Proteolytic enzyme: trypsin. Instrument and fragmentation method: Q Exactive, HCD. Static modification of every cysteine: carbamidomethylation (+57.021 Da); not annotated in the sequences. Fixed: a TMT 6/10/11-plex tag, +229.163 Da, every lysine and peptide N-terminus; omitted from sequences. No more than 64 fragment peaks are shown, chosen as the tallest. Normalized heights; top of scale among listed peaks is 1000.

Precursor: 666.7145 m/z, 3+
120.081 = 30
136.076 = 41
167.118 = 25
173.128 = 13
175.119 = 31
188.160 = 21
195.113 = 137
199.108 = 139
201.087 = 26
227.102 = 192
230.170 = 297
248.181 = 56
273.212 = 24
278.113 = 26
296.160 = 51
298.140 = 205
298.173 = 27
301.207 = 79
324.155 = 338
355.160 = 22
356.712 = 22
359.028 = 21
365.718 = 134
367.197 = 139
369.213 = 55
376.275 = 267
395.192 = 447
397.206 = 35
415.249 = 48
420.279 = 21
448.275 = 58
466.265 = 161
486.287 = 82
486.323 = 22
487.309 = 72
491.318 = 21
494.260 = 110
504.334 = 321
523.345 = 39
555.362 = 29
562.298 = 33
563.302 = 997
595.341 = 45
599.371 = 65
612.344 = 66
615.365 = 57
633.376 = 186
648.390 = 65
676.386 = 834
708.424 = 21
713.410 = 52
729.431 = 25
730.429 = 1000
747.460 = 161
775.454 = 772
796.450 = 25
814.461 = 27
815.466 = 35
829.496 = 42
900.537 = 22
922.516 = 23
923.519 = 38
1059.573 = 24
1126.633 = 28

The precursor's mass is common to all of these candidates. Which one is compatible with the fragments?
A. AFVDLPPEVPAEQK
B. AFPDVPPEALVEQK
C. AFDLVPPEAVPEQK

C, namely AFDLVPPEAVPEQK. Tally of matched b and y ions: 9 for A, 5 for B and 15 for C.

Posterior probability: 99%
Marked peaks: 730.43 y4 | 563.30 b3 | 676.39 b4 | 775.45 b5 | 395.19 internal PPEA | 324.16 internal PPE | 504.33 y2 | 230.17 intact tag | 376.28 y1 | 298.14 internal PEA | 227.10 internal PE | 633.38 y3 | 747.46 a5 | 199.11 internal PE-CO | 195.11 internal PP | 365.72 y4++ | 494.26 internal PPEAV | 301.21 b1 | 487.31 y2-NH3 | 612.34 y9++ | 648.39 a4 | 448.28 b2 | 615.37 y3-H2O | 415.25 y5++ | 829.50 y5 | 397.21 internal PEAV | 120.08 imm. F | 1126.63 y8 | 201.09 internal EA | 167.12 internal PP-CO | 273.21 a1 | 486.32 y2-H2O | 355.16 internal PEQ | 356.71 y4-H2O++ | 900.54 y6 | 420.28 a2